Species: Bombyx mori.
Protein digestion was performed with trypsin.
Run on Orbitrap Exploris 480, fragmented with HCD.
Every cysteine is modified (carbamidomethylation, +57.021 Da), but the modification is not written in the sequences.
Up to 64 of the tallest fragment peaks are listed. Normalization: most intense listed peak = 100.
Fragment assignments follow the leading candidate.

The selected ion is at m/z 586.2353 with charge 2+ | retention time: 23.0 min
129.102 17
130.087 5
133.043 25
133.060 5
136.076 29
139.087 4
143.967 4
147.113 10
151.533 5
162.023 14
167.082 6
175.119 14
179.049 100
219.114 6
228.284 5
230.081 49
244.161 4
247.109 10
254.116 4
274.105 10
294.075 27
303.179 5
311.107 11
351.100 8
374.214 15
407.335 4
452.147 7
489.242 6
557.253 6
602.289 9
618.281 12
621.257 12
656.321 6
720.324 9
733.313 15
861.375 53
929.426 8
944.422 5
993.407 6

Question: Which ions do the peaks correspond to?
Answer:
y1 175.119
y3 303.179
y4 374.214
y5 489.242
y6 618.281
y7 733.313
y9 861.375
b2 311.107
b2-64 247.109
immonium Y 136.076

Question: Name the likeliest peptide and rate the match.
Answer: YM[+15.9949]GADEDAGAR
Certainty: 99%

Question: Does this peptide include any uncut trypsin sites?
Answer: None present.